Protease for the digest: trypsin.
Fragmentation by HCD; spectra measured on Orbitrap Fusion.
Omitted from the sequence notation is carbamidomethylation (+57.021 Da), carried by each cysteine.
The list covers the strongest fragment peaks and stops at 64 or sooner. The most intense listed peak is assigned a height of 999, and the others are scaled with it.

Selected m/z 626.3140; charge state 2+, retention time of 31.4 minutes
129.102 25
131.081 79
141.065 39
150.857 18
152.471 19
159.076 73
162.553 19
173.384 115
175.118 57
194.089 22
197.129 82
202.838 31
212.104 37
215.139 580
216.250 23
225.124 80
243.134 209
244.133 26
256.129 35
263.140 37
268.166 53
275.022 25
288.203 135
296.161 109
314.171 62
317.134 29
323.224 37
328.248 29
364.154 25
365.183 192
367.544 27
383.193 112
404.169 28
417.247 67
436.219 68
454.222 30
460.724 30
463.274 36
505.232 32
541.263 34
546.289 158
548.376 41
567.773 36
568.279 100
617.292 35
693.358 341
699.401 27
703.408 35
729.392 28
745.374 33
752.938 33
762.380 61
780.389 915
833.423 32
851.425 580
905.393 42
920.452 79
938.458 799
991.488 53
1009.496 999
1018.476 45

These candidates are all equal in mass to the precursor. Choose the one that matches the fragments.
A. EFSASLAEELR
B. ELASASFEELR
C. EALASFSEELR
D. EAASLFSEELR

Option B: ELASASFEELR. In terms of matched b and y ions, the counts are 5 for A, 11 for B, 7 for C and 5 for D.

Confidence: 99%
Ions assigned:
175.118,y1
288.203,y2
417.247,y3
546.289,y4
693.358,y5
780.389,y6
851.425,y7
938.458,y8
1009.496,y9
243.134,b2
314.171,b3
762.380,y6-H2O
833.423,y7-H2O
920.452,y8-H2O
460.724,y8-H2O++
991.488,y9-H2O
225.124,b2-H2O
296.161,b3-H2O
383.193,b4-H2O
541.263,b6-H2O
215.139,a2
131.081,int. AS-CO
141.065,int. AS-H2O
159.076,int. AS